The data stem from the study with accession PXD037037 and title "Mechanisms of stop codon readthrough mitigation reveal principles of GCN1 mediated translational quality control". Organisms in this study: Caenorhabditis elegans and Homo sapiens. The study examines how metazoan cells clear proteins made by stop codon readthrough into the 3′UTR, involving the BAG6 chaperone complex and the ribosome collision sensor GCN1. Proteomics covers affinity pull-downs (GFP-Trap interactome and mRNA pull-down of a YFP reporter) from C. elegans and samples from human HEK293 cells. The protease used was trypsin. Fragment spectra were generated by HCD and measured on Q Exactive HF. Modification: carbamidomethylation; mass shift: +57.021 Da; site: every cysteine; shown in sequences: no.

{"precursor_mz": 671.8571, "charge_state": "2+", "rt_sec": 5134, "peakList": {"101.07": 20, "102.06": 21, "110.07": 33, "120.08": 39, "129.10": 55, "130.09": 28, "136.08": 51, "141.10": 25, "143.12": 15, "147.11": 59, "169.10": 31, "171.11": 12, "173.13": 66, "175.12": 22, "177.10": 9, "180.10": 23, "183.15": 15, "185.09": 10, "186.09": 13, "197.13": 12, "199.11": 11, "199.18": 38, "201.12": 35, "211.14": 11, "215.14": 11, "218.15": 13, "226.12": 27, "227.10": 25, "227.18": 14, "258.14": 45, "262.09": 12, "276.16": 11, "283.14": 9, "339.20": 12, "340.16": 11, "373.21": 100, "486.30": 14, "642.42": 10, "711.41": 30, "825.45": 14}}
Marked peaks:
mz,ion
101.07,imm. Q
102.06,imm. E
129.10,y1-18
130.09,y1-17
147.11,y1
173.13,a2
201.12,b2
258.14,b3
276.16,y2
339.20,internal PQI
340.16,internal NPQ
373.21,y3
486.30,y4
711.41,y6
825.45,y7
Leading candidate: SLGLM(ox)NPQIPEK (prob. 0.99)
PTMs: oxidation on M5
Monoisotopic mass: 1341.6962 Da
Explained intensity: 52%
Cleavages seen: 8 of 11
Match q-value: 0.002
Protein match: Probable medium-chain specific acyl-CoA dehydrogenase 10, mitochondrial (acdh-10, Q22347)
Residues whose order the peaks leave open: S1-L2, L4-M5, P7-Q8